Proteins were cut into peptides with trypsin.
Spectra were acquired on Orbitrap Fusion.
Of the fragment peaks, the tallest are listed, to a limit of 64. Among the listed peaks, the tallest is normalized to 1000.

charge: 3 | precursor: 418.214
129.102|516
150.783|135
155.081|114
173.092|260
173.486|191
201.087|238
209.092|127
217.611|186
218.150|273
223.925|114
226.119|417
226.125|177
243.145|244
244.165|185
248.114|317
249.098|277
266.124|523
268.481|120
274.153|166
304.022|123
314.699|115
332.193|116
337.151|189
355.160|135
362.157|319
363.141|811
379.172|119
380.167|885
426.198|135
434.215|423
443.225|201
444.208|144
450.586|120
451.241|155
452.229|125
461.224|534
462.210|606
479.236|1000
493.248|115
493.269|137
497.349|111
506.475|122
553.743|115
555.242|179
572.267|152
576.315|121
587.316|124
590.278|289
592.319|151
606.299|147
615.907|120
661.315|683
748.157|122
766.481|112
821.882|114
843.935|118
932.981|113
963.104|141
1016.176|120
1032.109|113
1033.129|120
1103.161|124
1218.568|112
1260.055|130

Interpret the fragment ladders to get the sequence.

Taking the precursor at m/z 418.214 with its charge of 3+, we get a neutral mass of 1251.620 Da.

y ions: C-terminus first, starting mass water plus a proton (19.018):
y2 218.150: +199.132 = a gap, perhaps A + K
y3 332.193: +114.043 = N
y5 590.278: +258.085 = perhaps E + E
y6 661.315: +71.037 = A
Spacing between the final y ion and MH+: 591.31 = a gap that this step does not resolve

Reading the b ions from the N-terminus, with a proton (1.007) as the start:
b2 266.124: +265.117 = a gap, perhaps H + Q
b3 380.167: +114.043 = N
b4 479.236: +99.069 = V
b5 592.319: +113.083 = L/I

Putting the steps together: <265.117>NVLA<258.085>N<199.132>. This is not a full sequence. Mass does not tell L from I, so L stands for either.

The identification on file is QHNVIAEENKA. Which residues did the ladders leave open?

265.117: QH, 265.117 by calculation
258.085: EE, 258.085 by calculation
199.132: KA, 199.132 by calculation
Peptide mass: 1251.621 Da (calculated).

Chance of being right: 99%
Fragment annotation: int. AE-CO at 173.09, int. AE at 201.09, y2 at 218.15, int. NK at 243.15, b2-H2O at 248.11, b2-NH3 at 249.10, b2 at 266.12, y3 at 332.19, b3-H2O at 362.16, b3-NH3 at 363.14, b3 at 380.17, y4-H2O at 443.23, y4-NH3 at 444.21, a4 at 451.24, b8²⁺ at 461.22, b4-NH3 at 462.21, b4 at 479.24, y5-H2O at 572.27, y5 at 590.28, b5 at 592.32, y6 at 661.32